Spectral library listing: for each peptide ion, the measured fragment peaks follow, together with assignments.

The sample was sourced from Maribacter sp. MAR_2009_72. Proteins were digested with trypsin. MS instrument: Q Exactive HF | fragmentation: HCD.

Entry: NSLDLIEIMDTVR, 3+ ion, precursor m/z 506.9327
[
1) 110.072;0.114
2) 120.081;0.367
3) 129.066;0.047
4) 129.103;0.184
5) 130.086;0.074
6) 136.076;0.152
7) 147.113;0.113
8) 157.061;0.073
9) 157.133;0.056
10) 169.133;0.071
11) 173.129;0.097 = internal-SL-CO
12) 174.088;0.068 = a2
13) 175.119;0.271 = y1
14) 197.128;0.129
15) 199.181;0.090 = internal-LI-CO
16) 201.124;0.144 = internal-SL
17) 202.083;0.127 = b2
18) 215.139;0.155 = internal-IE-CO
19) 217.136;0.125
20) 227.174;0.067 = internal-LI
21) 228.134;0.073
22) 229.118;0.111 = internal-LD
23) 242.150;0.058
24) 243.134;0.101 = internal-IE
25) 274.187;0.089 = y2
26) 297.156;0.052 = b3-H2O
27) 298.139;0.077 = b3-NH3
28) 304.103;0.083
29) 311.155;0.056 = y5²⁺
30) 315.166;0.078 = b3
31) 316.151;0.069 = internal-SLD
32) 325.152;0.048
33) 342.204;0.125 = internal-LDL
34) 375.235;0.456 = y3
35) 383.230;0.049
36) 411.221;0.067
37) 412.183;0.119 = b4-H2O
38) 413.168;0.081 = b4-NH3
39) 429.234;0.055 = internal-SLDL
40) 430.191;0.286 = b4
41) 472.249;0.071 = y4-H2O
42) 480.245;0.049 = y8-NH3²⁺
43) 489.304;0.051
44) 490.263;0.782 = y4
45) 498.254;0.108
46) 515.283;0.084 = a5
47) 525.265;0.163 = b5-H2O
48) 526.254;0.091 = b5-NH3
49) 543.276;0.208 = b5
50) 597.408;0.095
51) 604.325;0.054
52) 611.341;0.046
53) 621.302;1.000 = y5
54) 656.358;0.078 = b6
55) 672.318;0.053
56) 675.368;0.055
57) 734.385;0.460 = y6
58) 746.407;0.065
59) 768.382;0.067 = b7-NH3
60) 771.497;0.061
61) 785.403;0.079 = b7
62) 786.419;0.053
63) 845.417;0.105 = y7-H2O
64) 863.426;0.392 = y7
]
Match confidence: 0.99

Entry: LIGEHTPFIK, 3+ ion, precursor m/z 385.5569
[
1) 84.045;0.021 = E-H2O immonium
2) 84.081;0.188 = K-NH3 immonium
3) 86.097;1.000 = L/I immonium
4) 86.102;0.013
5) 102.055;0.021 = E immonium
6) 104.053;0.071
7) 110.071;0.113 = H immonium
8) 120.081;0.108 = F immonium
9) 129.102;0.252 = y1-H2O
10) 130.086;0.147 = y1-NH3
11) 136.075;0.038
12) 141.066;0.020
13) 147.112;0.206 = y1
14) 159.076;0.026 = internal-GE-CO
15) 167.092;0.013
16) 171.112;0.023 = internal-IG
17) 175.118;0.029
18) 187.070;0.014 = internal-GE
19) 187.107;0.108
20) 194.649;0.029
21) 195.087;0.032
22) 199.180;0.221 = a2
23) 213.372;0.018
24) 215.102;0.028
25) 215.138;0.025
26) 227.174;0.019 = b2
27) 239.114;0.034 = internal-HT
28) 244.165;0.078
29) 245.128;0.028 = internal-PF
30) 258.144;0.022
31) 260.198;0.050 = y2
32) 267.109;0.014 = internal-EH
33) 306.118;0.042 = internal-GEH-H2O
34) 312.149;0.013
35) 324.131;0.033 = internal-GEH
36) 342.155;0.032
37) 362.711;0.061 = y6-H2O²⁺
38) 367.190;0.016
39) 371.716;0.073 = y6²⁺
40) 425.177;0.053 = internal-GEHT
41) 427.230;0.025 = y7-H2O²⁺
42) 438.221;0.014
43) 447.228;0.019
44) 455.741;0.051 = y8-H2O²⁺
45) 464.748;0.080 = y8²⁺
46) 504.237;0.014
47) 504.316;0.087 = y4
48) 512.286;0.017 = y9-H2O²⁺
49) 521.285;0.026 = y9²⁺
50) 538.261;0.019
51) 555.385;0.033
52) 578.309;0.021
53) 582.803;0.021
54) 587.361;0.017 = y5-H2O
55) 605.366;0.047 = y5
56) 623.290;0.014
57) 650.383;0.015
58) 651.286;0.024
59) 669.297;0.024
60) 724.413;0.026 = y6-H2O
61) 742.416;0.021 = y6
62) 764.371;0.030
63) 782.382;0.029
64) 928.480;0.016 = y8
]
Match confidence: 0.99

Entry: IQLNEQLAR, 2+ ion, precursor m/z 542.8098
[
1) 84.045;0.056 = E-H2O immonium
2) 84.081;0.083
3) 86.097;1.000 = L/I immonium
4) 101.071;0.036 = Q immonium
5) 110.072;0.052
6) 120.081;0.172
7) 129.102;0.145
8) 130.086;0.028
9) 131.118;0.244
10) 136.075;0.170
11) 141.065;0.021
12) 141.102;0.017
13) 147.112;0.054
14) 158.092;0.021 = y1-NH3
15) 169.096;0.019
16) 175.119;0.110 = y1
17) 185.164;0.029
18) 197.127;0.040
19) 208.096;0.042
20) 212.102;0.055
21) 213.159;0.020
22) 214.154;0.056 = a2
23) 224.102;0.024
24) 224.139;0.018 = b2-H2O
25) 225.123;0.136 = b2-NH3
26) 226.121;0.019
27) 235.144;0.023
28) 242.149;0.389 = b2
29) 246.156;0.054 = y2
30) 258.141;0.018
31) 262.151;0.053
32) 267.145;0.024
33) 283.143;0.097
34) 295.139;0.075
35) 304.083;0.024
36) 322.168;0.104
37) 339.168;0.025
38) 355.234;0.022 = b3
39) 359.240;0.056 = y3
40) 414.210;0.018
41) 434.193;0.025
42) 468.744;0.021
43) 469.235;0.108
44) 477.261;0.135 = y8-H2O²⁺
45) 487.299;0.101 = y4
46) 525.287;0.030
47) 525.788;0.031
48) 546.269;0.023
49) 572.337;0.022
50) 573.341;0.032
51) 596.314;0.019
52) 597.257;0.030
53) 598.328;0.032
54) 616.339;0.096 = y5
55) 643.330;0.192
56) 730.382;0.263 = y6
57) 771.385;0.030
58) 772.411;0.037
59) 773.439;0.047
60) 810.369;0.018
61) 826.444;0.022 = y7-NH3
62) 843.465;0.593 = y7
63) 954.500;0.059 = y8-NH3
64) 971.514;0.037
]
Match confidence: 0.99

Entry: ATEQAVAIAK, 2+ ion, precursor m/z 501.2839
[
1) 70.065;0.208
2) 72.081;0.191 = V immonium
3) 74.060;0.164 = T immonium
4) 75.720;0.091
5) 83.061;0.166
6) 84.045;0.268 = E-H2O immonium
7) 84.081;0.281 = K-NH3 immonium
8) 86.096;0.373 = L/I immonium
9) 87.056;0.096
10) 100.075;0.405
11) 101.071;0.171 = Q immonium
12) 102.055;0.525 = E immonium
13) 104.277;0.078
14) 127.086;0.277
15) 129.065;0.187
16) 129.102;0.459 = y1-H2O
17) 130.086;0.258 = y1-NH3
18) 136.076;0.238
19) 145.097;0.861 = a2
20) 147.113;0.377 = y1
21) 155.081;0.799 = b2-H2O
22) 158.093;0.120
23) 173.092;0.674 = b2
24) 175.118;0.682
25) 200.139;0.133 = y2-H2O
26) 203.103;0.347 = internal-TE-CO
27) 212.103;0.094
28) 213.086;0.177 = internal-TE-H2O
29) 213.371;0.130
30) 218.149;0.777 = y2
31) 219.038;0.075
32) 231.097;0.216 = internal-TE
33) 237.123;0.088
34) 240.098;0.407 = internal-EQ-H2O
35) 242.149;0.125 = internal-AVA
36) 258.109;0.120 = internal-EQ
37) 284.123;0.429 = b3-H2O
38) 299.138;0.234
39) 302.137;0.091 = b3
40) 304.101;0.111
41) 311.134;0.276 = internal-EQA-H2O
42) 313.185;0.114
43) 321.154;0.112
44) 327.236;0.091
45) 329.145;0.087 = internal-EQA
46) 331.231;0.335 = y3
47) 341.715;0.144
48) 353.179;0.094
49) 355.231;0.152 = internal-AVAI
50) 370.205;0.108 = internal-QAVA
51) 402.270;0.802 = y4
52) 466.203;0.112
53) 481.240;0.122
54) 484.219;0.157
55) 492.279;0.099 = parent-H2O²⁺
56) 499.257;0.092
57) 505.021;0.090
58) 572.375;1.000 = y6
59) 683.406;0.388 = y7-NH3
60) 700.434;0.583 = y7
61) 811.468;0.100 = y8-H2O
62) 829.485;0.378
63) 830.478;0.143
64) 989.796;0.075
]
Match confidence: 0.99

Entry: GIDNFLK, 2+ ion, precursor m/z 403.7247
[
1) 69.070;0.014
2) 70.029;0.011
3) 70.066;0.019
4) 72.081;0.029
5) 74.060;0.010
6) 74.302;0.010
7) 75.056;0.137
8) 77.296;0.010
9) 84.081;0.068 = K-NH3 immonium
10) 86.091;0.022
11) 86.097;0.483 = L/I immonium
12) 110.071;0.020
13) 120.081;0.253 = F immonium
14) 129.102;0.096 = y1-H2O
15) 130.064;0.010
16) 130.086;0.057 = y1-NH3
17) 136.076;0.022
18) 143.105;0.020
19) 143.118;1.000 = a2
20) 147.113;0.107 = y1
21) 157.134;0.129
22) 171.113;0.097 = b2
23) 175.118;0.037
24) 185.128;0.027
25) 185.164;0.010
26) 217.097;0.016
27) 229.117;0.013 = internal-ID
28) 230.077;0.168 = internal-DN
29) 232.141;0.158
30) 233.165;0.025
31) 235.107;0.037
32) 239.354;0.010
33) 260.197;0.087 = y2
34) 262.118;0.019 = internal-NF
35) 263.102;0.041
36) 276.133;0.021
37) 288.203;0.023
38) 304.087;0.033
39) 304.125;0.011
40) 349.152;0.029
41) 359.191;0.042
42) 375.205;0.017 = internal-NFL
43) 377.146;0.181 = internal-DNF
44) 377.195;0.020
45) 381.709;0.017
46) 388.689;0.012
47) 407.263;0.045 = y3
48) 408.932;0.011
49) 487.287;0.014
50) 521.305;0.037 = y4
51) 636.332;0.151 = y5
52) 680.267;0.011
53) 815.861;0.012
]
Match confidence: 0.98